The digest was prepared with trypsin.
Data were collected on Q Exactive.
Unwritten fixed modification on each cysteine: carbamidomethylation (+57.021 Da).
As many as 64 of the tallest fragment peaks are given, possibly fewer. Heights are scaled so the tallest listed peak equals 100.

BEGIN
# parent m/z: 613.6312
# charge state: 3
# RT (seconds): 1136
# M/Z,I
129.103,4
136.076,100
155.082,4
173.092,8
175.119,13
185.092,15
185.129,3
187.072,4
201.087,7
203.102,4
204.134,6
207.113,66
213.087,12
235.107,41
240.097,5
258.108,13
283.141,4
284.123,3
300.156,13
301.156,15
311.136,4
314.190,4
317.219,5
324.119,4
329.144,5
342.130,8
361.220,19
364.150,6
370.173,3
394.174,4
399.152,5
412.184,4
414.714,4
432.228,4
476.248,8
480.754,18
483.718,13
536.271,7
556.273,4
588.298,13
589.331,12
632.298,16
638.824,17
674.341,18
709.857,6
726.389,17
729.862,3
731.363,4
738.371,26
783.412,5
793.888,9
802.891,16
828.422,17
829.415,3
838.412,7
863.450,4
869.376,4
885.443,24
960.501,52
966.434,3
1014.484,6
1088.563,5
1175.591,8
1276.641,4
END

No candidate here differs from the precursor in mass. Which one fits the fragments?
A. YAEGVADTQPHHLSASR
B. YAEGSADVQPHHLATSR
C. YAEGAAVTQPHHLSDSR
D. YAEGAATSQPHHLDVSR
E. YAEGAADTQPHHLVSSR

Answer: D (YAEGAATSQPHHLDVSR). The b and y ion matches total 7 for A, 7 for B, 10 for C, 21 for D and 10 for E.

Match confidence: 0.99
Annotated peaks:
* 136.076 = imm Y
* 207.113 = a2
* 960.501 = y8
* 235.107 = b2
* 738.371 = y14²⁺
* 361.220 = y3
* 674.341 = y12²⁺
* 480.754 = y8²⁺
* 726.389 = y6
* 638.824 = y11²⁺
* 802.891 = y15²⁺
* 258.108 = int AEG
* 588.298 = y10²⁺
* 175.119 = y1
* 589.331 = y5
* 793.888 = y15-H2O²⁺
* 173.092 = int AT
* 476.248 = y4
* 1175.591 = y10
* 838.412 = y16²⁺
* 201.087 = int AE
* 536.271 = y9-NH3²⁺
* 709.857 = y13²⁺
* 364.150 = b3
* 329.144 = int AEGA
* 1088.563 = y9
* 240.097 = int AEG-H2O
* 432.228 = y7²⁺
* 863.450 = y7
* 1276.641 = y11
* 155.082 = int AT-H2O
* 187.072 = int EG
* 729.862 = y14-NH3²⁺
Likely also present: DPEGPVGAEAER, 2+, precursor 613.79. Ions: b2 213.087, b3 342.130, b4 399.152, y6 632.298, y7 731.363, y8 828.422, y9 885.443, y10 1014.484